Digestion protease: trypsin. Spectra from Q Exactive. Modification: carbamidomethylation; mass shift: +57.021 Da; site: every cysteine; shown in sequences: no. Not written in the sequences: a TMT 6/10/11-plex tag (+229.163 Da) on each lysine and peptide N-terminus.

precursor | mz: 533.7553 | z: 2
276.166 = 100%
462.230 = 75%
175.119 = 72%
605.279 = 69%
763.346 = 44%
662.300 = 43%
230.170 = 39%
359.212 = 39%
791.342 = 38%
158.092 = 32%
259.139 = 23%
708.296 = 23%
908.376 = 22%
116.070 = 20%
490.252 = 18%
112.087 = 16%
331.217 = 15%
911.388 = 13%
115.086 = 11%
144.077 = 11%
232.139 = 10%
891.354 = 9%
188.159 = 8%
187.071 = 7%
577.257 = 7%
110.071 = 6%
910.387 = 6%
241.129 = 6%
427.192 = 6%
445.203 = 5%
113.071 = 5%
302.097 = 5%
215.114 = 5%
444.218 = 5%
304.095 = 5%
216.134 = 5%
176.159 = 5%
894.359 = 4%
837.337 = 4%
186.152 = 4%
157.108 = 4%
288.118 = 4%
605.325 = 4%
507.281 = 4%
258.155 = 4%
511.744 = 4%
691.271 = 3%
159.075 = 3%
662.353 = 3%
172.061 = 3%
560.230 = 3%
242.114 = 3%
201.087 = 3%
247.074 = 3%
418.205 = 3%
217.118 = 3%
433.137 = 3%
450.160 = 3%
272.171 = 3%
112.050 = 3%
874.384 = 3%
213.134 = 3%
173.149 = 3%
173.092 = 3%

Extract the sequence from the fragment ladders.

At charge 2+, a precursor m/z of 533.7553 gives a neutral mass of 1065.496 Da.

Starting from water plus a proton (19.018), the y series reads from the C-terminus:
y1 175.119: +156.101 = R
y2 276.166: +101.047 = T
y? 462.230: +186.064 = a gap consistent with W, or A + D, or E + G
y? 577.257: +115.027 = perhaps D
y? 708.296: +131.039 = M
Last y ion to whole peptide (MH+): 358.21 = E with the terminal +229.16

Reading from the N-terminal end, the b series starts at a proton (1.007):
b1 359.212: +358.205 = E with the terminal +229.16
b2 490.252: +131.040 = M
b3 605.279: +115.027 = perhaps D
b4 662.300: +57.021 = G
b5 791.342: +129.042 = E
MH+ minus water minus the last b ion: 257.15 = a gap consistent with R + T

Sequence with mass gaps: EM{115.027}GETR.

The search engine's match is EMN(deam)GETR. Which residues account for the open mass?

Gap 115.027 -> N(deam) (115.027)
The peptide's calculated mass is 1065.496 Da.

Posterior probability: 99%
Peak identities: imm(R-NH3) at 112.087, y1-H2O+ at 157.108, y1-NH3+ at 158.092, internal GE-CO at 159.075, y1+ at 175.119, internal GE at 187.071, intact tag at 230.170, internal MN(deam) at 247.074, y2-H2O+ at 258.155, y2-NH3+ at 259.139, y2+ at 276.166, internal GET at 288.118, internal N(deam)GE at 302.097, internal MN(deam)G at 304.095, a1+ at 331.217, b1+ at 359.212, internal MN(deam)GE at 433.137, y4-H2O+ at 444.218, y4-NH3+ at 445.203, y4+ at 462.230, b2+ at 490.252, y5-NH3+ at 560.230, y5+ at 577.257, b3+ at 605.279, b4+ at 662.300, y6-NH3+ at 691.271, y6+ at 708.296, a5+ at 763.346, b5+ at 791.342, b6-H2O+ at 874.384